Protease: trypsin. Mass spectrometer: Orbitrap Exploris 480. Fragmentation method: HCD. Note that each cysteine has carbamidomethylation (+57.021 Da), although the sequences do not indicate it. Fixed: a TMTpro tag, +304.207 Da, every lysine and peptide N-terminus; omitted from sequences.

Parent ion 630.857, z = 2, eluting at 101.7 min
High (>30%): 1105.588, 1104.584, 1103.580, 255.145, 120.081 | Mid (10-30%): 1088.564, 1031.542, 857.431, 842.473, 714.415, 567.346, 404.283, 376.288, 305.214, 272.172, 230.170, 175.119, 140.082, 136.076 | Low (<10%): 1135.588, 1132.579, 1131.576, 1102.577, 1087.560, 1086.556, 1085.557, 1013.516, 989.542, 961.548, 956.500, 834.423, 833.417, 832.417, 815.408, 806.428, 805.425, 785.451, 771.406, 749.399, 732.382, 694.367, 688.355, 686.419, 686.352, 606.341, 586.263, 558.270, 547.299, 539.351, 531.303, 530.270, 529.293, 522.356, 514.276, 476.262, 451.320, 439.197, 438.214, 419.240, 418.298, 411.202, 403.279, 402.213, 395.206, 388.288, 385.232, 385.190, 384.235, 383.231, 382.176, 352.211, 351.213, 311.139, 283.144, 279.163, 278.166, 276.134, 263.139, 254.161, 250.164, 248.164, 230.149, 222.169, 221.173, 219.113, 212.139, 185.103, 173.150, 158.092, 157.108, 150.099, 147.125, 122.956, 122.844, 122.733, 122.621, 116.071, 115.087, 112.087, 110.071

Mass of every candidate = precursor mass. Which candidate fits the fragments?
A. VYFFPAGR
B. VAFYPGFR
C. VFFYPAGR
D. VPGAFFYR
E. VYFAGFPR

E, peptide VYFAGFPR.

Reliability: 0.99
Identified fragments:
- y1+, 175.119
- y2+, 272.172
- y3+, 419.240
- y4+, 476.262
- y5+, 547.299
- y6+, 694.367
- y7+, 857.431
- b1+, 404.283
- b2+, 567.346
- b3+, 714.415
- b4+, 785.451
- b5+, 842.473
- b6+, 989.542
- y1-H2O+, 157.108
- y1-NH3+, 158.092
- y2-H2O+, 254.161
- y2-NH3+, 255.145
- y3-NH3+, 402.213
- y5-NH3+, 530.270
- a1+, 376.288
- a2+, 539.351
- a3+, 686.419
- a6+, 961.548
- FAG internal, 276.134
- YFA internal, 382.176
- YFAG internal, 439.197
- immonium R-NH3, 112.087
- immonium F, 120.081
- immonium Y, 136.076
- intact tag, 305.214